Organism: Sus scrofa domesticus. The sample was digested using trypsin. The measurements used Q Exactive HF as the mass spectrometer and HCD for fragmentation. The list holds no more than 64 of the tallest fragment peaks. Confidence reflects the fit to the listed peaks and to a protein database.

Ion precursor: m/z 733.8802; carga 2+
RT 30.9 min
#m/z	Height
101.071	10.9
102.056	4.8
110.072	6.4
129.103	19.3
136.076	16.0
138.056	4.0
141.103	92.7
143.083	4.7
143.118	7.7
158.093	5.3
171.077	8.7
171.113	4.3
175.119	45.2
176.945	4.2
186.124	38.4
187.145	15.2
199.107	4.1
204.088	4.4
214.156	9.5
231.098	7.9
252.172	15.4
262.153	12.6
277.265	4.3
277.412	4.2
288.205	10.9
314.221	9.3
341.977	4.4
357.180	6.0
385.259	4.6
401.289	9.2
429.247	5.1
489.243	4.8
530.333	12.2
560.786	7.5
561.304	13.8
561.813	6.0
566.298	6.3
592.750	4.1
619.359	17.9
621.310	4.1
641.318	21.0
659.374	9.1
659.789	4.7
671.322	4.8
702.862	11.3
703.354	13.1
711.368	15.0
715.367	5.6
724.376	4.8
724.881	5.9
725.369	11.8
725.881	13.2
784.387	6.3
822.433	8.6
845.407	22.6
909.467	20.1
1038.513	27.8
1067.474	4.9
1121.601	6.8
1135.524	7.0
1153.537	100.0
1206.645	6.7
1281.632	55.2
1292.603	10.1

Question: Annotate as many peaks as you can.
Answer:
| m/z | ion |
|---|---|
| 175.119 | y1 |
| 288.205 | y2 |
| 401.289 | y3 |
| 530.333 | y4 |
| 659.374 | y5 |
| 822.433 | y6 |
| 909.467 | y7 |
| 1038.513 | y8 |
| 1153.537 | y9 |
| 1281.632 | y10 |
| 641.318 | y10++ |
| 186.124 | b1 |
| 314.221 | b2 |
| 429.247 | b3 |
| 158.093 | y1-NH3 |
| 1135.524 | y9-H2O |
| 724.881 | precursor-H2O++ |
| 725.369 | precursor-NH3++ |
| 102.056 | imm(E) |
| 136.076 | imm(Y) |

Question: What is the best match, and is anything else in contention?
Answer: [Carbamidomethyl]-KKDESYEELLR - strong, 90%

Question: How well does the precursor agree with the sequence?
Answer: m/z calculated: 733.8779. Resulting error: +3.1 ppm.

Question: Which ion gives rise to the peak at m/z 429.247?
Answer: The identity of the m/z 429.247 peak is b3: the first 3 residues (KKD), charge 1+.

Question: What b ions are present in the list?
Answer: b1, b2 and b3.

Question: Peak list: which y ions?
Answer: y1, y2, y3, y4, y5, y6, y7, y8, y9 and y10.